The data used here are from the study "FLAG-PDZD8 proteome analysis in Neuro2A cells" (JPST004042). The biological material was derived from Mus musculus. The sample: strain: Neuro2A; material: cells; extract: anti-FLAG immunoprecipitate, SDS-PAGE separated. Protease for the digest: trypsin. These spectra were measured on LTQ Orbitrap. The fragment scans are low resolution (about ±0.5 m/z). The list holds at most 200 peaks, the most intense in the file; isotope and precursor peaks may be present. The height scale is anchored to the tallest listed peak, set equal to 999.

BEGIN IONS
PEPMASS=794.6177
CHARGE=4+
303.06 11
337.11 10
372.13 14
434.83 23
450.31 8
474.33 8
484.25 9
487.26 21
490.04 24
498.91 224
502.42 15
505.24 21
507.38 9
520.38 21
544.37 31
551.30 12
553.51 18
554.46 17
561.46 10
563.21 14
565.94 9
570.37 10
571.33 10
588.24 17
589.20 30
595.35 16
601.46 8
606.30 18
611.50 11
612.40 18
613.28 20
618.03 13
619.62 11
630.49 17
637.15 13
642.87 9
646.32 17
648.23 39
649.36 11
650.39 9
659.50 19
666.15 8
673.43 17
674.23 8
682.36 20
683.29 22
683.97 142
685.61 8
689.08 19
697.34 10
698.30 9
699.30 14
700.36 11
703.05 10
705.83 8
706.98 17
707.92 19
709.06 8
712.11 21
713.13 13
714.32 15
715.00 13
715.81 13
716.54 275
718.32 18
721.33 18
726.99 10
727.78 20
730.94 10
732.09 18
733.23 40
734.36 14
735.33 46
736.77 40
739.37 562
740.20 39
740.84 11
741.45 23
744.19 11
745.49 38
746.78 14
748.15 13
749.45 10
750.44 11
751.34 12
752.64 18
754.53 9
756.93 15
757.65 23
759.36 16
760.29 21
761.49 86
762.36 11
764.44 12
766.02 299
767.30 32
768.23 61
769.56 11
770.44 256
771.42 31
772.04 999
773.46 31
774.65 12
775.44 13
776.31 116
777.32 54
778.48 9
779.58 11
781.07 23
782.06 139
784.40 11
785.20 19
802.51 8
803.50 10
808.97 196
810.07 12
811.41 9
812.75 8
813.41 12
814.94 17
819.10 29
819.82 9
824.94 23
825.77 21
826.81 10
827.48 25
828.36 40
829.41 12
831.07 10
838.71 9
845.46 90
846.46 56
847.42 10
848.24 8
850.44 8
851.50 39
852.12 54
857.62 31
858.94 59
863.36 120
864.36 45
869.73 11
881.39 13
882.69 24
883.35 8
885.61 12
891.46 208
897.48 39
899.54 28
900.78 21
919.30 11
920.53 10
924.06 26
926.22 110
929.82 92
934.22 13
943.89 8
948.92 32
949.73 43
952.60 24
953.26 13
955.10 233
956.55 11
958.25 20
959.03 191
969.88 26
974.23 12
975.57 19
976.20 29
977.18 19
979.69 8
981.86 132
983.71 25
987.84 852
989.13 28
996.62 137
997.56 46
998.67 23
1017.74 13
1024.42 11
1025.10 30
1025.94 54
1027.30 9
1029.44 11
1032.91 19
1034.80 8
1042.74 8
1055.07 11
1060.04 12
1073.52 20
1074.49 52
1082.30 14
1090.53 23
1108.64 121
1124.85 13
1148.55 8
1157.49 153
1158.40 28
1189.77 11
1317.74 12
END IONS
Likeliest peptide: SQSSDTEQPS(+79.97)PTSGGGKVAAVQPPEEGPSRK (95%)
Precursor error: -1.6 ppm
Backbone bonds with an ion: 11 of 30
Protein: Eukaryotic translation initiation factor 4B (Eif4b, Q8BGD9)
Protein positions: 495-525
Precursor neutral mass: 3174.442 Da
Peak identities:
m/z 544.37: y5
m/z 899.54: y8
m/z 996.62: y9
m/z 498.91: y9++
m/z 926.22: y19++
m/z 1025.10: y21++
m/z 1108.64: y22++
m/z 1157.49: y23++
m/z 772.04: y23+++
m/z 891.46: y26+++
m/z 929.82: y27+++
m/z 987.84: y29+++
m/z 505.24: b5
m/z 735.33: b7
m/z 863.36: b8
m/z 782.06: y24-H3PO4+++
m/z 955.10: y29-H3PO4+++
m/z 739.37: y22+++ or y23-H3PO4+++
m/z 770.44: prec-H3PO4++++
m/z 864.36: b8 isotope
m/z 997.56: y9 isotope